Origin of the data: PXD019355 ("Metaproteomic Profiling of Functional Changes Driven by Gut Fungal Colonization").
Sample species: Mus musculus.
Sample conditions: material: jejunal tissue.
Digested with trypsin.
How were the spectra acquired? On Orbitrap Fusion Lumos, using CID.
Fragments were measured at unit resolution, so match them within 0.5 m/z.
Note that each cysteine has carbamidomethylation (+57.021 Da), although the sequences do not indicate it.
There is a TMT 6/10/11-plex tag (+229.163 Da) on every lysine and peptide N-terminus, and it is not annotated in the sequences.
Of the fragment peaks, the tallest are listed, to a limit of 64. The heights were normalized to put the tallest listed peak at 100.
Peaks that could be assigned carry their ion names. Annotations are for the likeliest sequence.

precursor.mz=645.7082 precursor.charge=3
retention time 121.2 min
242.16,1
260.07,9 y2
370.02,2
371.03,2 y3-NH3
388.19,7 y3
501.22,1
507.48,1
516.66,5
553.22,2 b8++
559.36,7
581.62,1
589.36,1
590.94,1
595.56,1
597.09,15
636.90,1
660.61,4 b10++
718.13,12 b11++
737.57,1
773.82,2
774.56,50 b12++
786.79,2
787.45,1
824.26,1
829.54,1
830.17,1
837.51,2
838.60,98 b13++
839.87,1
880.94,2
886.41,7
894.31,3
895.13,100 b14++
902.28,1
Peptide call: GLILLIDHSQDIQLQ, probability 90%
Modified residues: only the fixed ones; Precursor mass error: -0.6 ppm; Share of listed intensity explained: 82%; Backbone bonds with an ion: 6 of 14; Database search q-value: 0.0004; Protein: Microsomal triglyceride transfer protein large subunit (Mttp, O08601); Position in protein: 729-743; Observed mass: 1934.103 Da; Cleavage: one end was not made by the enzyme; Order not fixed by the main ion series: G1-H8, S9-Q10